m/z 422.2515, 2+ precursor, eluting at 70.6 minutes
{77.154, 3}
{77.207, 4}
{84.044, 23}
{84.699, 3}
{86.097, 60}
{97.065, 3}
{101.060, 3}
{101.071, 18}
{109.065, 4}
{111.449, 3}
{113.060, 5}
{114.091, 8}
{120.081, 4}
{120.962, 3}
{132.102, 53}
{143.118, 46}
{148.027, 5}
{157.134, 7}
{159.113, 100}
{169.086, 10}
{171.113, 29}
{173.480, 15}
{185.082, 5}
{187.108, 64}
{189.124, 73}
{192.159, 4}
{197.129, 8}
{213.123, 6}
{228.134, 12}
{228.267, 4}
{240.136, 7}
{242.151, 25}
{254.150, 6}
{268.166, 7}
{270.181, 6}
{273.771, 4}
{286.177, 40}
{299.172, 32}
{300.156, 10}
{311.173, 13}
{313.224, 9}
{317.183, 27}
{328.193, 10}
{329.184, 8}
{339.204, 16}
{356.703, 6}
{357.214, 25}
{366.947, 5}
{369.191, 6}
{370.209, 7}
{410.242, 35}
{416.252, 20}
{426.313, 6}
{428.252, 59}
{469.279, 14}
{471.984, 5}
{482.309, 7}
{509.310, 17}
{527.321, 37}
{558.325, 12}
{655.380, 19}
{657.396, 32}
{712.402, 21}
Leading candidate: SVVAAVQGL
Match confidence: confident
Mods: none; Calculated monoisotopic mass: 842.4862 Da; Precursor mass error: +2.7 ppm; Matched intensity: 78%; Protein: G1/S-specific cyclin-D1 (CCND1, P24385); Position in protein: 207-215; Species: Homo sapiens; Observed mass: 842.488 Da; Order not shown by the fragments: S1-V2
Ions assigned: 159.113 -> a2, 189.124 -> y2, 187.108 -> b2, 86.097 -> immonium L/I, 428.252 -> b5, 132.102 -> y1, 286.177 -> b3, 527.321 -> b6, 410.242 -> b5-H2O, 299.172 -> y3-H2O, 657.396 -> y7, 171.113 -> y2-H2O, 317.183 -> y3, 242.151 -> VAA internal, 357.214 -> b4, 84.044 -> immonium Q-NH3, 712.402 -> b8, 416.252 -> y4, 655.380 -> b7, 101.071 -> immonium Q, 509.310 -> b6-H2O, 339.204 -> b4-H2O, 558.325 -> y6, 228.134 -> VQ internal, 300.156 -> y3-NH3, 114.091 -> y1-H2O, 370.209 -> AAVQ internal, 268.166 -> b3-H2O, 270.181 -> VVA internal

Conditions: Organism: Homo sapiens. Sample details: run type: fraction series; strain: SK-N-MC expressing HLA-A*02:01; material: cells; health: Ewing sarcoma; treatment: untreated; extract: HLA class I peptides (bb7.2 immunoprecipitation); fraction: 1. Enzyme: none (no digestion step). Mass spectrometer used: Orbitrap Fusion.